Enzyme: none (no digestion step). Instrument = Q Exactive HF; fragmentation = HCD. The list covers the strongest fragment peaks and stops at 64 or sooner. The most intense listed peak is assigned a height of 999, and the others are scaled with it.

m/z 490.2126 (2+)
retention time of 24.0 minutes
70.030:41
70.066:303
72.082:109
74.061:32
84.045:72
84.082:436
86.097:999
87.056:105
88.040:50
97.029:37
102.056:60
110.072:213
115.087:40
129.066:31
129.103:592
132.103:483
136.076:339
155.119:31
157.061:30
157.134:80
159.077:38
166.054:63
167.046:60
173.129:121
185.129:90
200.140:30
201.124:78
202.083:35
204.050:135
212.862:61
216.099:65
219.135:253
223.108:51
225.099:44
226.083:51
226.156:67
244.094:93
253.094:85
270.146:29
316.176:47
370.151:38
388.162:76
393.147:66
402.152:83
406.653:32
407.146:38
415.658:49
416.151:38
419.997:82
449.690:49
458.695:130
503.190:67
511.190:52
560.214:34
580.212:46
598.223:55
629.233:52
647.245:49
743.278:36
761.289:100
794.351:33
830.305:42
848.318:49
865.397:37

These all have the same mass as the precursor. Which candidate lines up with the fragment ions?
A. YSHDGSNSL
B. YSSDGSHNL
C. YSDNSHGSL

Final answer: A, YSHDGSNSL. b and y ions that find a matching peak: 8 for A, 2 for B and 4 for C.

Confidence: 99%
Interpreted peaks:
* 86.097 = immonium L/I
* 87.056 = immonium N
* 88.040 = immonium D
* 110.072 = immonium H
* 132.103 = y1+
* 136.076 = immonium Y
* 201.124 = y2-H2O+
* 202.083 = internal SN
* 219.135 = y2+
* 223.108 = a2+
* 225.099 = internal SH
* 253.094 = internal HD
* 370.151 = b3-H2O+
* 388.162 = b3+
* 415.658 = b8-H2O++
* 416.151 = b8-NH3++
* 503.190 = b4+
* 560.214 = b5+
* 629.233 = b6-H2O+
* 647.245 = b6+
* 743.278 = b7-H2O+
* 761.289 = b7+
* 830.305 = b8-H2O+
* 848.318 = b8+